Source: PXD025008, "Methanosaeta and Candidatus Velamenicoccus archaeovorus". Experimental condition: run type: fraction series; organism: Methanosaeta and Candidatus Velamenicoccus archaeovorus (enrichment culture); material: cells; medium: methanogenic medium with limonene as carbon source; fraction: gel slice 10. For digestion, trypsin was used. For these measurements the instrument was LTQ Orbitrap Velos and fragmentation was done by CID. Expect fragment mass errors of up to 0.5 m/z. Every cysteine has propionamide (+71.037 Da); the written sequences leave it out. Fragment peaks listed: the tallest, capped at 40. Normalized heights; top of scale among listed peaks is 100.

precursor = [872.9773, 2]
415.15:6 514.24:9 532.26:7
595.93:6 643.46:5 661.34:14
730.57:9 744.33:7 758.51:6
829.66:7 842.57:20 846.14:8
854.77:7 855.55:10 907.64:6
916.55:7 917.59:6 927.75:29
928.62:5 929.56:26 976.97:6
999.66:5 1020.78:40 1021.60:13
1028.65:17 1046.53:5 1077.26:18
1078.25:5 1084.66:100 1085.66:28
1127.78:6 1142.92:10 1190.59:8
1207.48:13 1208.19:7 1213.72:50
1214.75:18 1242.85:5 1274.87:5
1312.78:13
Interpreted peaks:
415.15 → b4-18
514.24 → b5-18
532.26 → b5
643.46 → b6-18
661.34 → b6
730.57 → y15^2
758.51 → y8
829.66 → y9
1084.66 → y12
1085.66 → y12 isotope
1213.72 → y13
1214.75 → y13 isotope
1312.78 → y14
Peptide call: EGVFVEPASAASVAGILK, probability 0.90
Modifications: none
Matched intensity: 48%
Order not fixed by the main ion series: E1-V3, P7-S9, A11-K18